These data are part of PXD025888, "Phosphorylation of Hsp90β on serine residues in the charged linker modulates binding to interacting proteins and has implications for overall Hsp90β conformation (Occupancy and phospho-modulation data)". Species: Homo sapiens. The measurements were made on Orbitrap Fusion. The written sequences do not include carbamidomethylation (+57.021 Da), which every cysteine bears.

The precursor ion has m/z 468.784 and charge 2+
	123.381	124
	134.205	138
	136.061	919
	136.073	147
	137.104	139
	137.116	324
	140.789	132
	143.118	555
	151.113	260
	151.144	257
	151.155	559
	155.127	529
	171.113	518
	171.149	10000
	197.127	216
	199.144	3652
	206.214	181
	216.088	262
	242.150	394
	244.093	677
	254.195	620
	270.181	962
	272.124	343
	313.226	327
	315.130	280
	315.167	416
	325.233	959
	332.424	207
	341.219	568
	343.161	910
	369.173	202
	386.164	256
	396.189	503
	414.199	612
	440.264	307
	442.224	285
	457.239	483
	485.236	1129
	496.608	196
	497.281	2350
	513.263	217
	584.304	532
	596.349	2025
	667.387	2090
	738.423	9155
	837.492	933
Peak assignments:
y1 +K(+8.01)	155.127
y2 +V	254.195
y3 +A	325.233
y4 +D	440.264
y5 +G	497.281
y6 +V	596.349
y7 +A	667.387
y8 +A	738.423
y9 +V	837.492
b2 +VV	199.144
b3 +A	270.181
b4 +A	341.219
y1-H2O	137.116
a2	171.149
a4	313.226
int. VA-CO	143.118
int. VA	171.113
int. VAA	242.150
int. GDA	244.093
int. VGD	272.124
int. AVGD	343.161
Best hit: VVAAVGDAVK(+8.01) (confidence 99%)
Modifications: a heavy SILAC label on K10; Elemental formula: C35[13C]6H73N9[15N]2O13; Calculated monoisotopic mass: 935.5531 Da; Source protein: Hemoglobin subunit zeta (HBZ, P02008); Residues whose order the peaks leave open: none